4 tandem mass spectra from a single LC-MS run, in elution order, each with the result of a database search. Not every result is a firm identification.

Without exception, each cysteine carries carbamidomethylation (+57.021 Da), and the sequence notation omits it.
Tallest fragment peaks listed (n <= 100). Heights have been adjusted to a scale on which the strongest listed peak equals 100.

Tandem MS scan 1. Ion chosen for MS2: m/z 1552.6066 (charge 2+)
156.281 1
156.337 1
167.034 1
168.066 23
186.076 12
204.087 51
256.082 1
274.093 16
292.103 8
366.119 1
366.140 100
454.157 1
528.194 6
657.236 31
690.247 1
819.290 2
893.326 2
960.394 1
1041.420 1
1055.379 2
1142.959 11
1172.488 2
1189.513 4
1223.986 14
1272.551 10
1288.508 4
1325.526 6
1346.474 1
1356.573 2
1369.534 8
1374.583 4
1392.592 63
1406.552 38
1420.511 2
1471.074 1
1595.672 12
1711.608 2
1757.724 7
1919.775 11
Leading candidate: unassigned

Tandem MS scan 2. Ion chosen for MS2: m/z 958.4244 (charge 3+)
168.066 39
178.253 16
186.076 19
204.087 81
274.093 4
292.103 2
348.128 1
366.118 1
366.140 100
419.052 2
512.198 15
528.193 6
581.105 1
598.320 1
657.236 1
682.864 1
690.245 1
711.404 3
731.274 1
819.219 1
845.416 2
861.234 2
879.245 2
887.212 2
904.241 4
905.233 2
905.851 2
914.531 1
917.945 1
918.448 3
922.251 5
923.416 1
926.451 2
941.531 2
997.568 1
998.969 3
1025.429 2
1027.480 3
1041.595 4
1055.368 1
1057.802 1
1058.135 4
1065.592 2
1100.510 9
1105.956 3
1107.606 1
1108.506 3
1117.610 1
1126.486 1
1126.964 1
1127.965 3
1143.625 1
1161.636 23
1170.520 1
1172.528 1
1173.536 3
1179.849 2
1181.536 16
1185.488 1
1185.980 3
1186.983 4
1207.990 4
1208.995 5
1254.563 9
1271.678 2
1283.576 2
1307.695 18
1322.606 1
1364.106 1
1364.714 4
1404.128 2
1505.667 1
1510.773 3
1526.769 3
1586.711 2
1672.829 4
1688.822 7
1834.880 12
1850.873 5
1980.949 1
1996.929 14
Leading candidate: TPLTANITK with an N-glycan of about 1915 Da, composition not settled (good, 90%)
Identified fragments:
- ox HexNAc-2H2O, 168.066
- ox HexNAc-H2O, 186.076
- ox HexNAc, 204.087
- ox HexHexNAc, 366.140
- ox HexHexNAcFuc, 512.198
- ox Hex2HexNAc, 528.193
- b6, 598.320
- Y2(2+), 682.864
- b7, 711.404
- Y1, 1161.636
- Y1+Fuc, 1307.695
- Y2, 1364.714
- Y2+Fuc, 1510.773
- Y3, 1526.769
- Y4, 1688.822
- Y5, 1850.873

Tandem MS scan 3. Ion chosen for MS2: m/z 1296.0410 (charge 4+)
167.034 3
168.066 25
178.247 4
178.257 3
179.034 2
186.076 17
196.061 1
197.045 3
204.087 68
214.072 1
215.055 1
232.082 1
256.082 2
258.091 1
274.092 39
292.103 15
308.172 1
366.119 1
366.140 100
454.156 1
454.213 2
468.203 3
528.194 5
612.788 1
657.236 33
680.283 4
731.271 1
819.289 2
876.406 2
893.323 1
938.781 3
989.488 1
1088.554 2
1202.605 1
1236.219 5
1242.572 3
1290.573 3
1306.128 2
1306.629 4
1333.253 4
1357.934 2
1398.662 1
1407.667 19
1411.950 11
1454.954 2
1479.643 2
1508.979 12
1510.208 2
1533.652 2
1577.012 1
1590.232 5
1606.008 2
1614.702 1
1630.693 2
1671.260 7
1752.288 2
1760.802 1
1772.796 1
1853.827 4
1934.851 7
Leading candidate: LGHCPDPVLVNGEFSSSGPVN(HexNAc5Hex6NeuAc2)VSDK (good, 90%)
Identified fragments:
- ox HexNAc-2H2O, 168.066
- ox HexNAc-H2O, 186.076
- ox HexNAc, 204.087
- internal-CP, 258.091
- ox NeuAc-H2O, 274.092
- ox NeuAc, 292.103
- b3, 308.172
- ox HexHexNAc, 366.140
- b4, 468.203
- ox Hex2HexNAc, 528.194
- ox HexHexNAcNeuAc, 657.236
- b6, 680.283
- b8, 876.406
- Y1(3+), 938.781
- b9, 989.488
- b10, 1088.554
- b11, 1202.605
- Y0(2+), 1306.128
- Y0(2+) 13C, 1306.629
- Y1(2+), 1407.667
- Y3(2+), 1590.232
- Y4(2+), 1671.260
- Y5(2+), 1752.288

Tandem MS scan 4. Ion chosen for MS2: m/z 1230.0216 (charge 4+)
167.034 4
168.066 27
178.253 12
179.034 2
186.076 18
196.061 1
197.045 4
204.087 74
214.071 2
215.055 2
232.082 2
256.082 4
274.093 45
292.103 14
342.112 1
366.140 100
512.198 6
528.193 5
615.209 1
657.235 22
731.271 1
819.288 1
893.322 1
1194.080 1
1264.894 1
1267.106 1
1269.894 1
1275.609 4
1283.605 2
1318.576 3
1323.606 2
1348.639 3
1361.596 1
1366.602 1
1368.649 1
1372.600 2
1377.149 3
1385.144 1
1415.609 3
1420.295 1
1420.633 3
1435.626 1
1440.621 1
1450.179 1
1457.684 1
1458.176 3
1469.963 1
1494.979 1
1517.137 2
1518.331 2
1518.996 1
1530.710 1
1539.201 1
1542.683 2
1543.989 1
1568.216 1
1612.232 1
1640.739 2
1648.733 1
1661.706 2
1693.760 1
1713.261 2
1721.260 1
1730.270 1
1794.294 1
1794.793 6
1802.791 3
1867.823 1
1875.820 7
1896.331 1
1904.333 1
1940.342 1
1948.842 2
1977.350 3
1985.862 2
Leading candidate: not identified

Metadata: Sample from Homo sapiens. Protein digestion was performed with trypsin. Instrument: Orbitrap Fusion Lumos (fragmentation by HCD).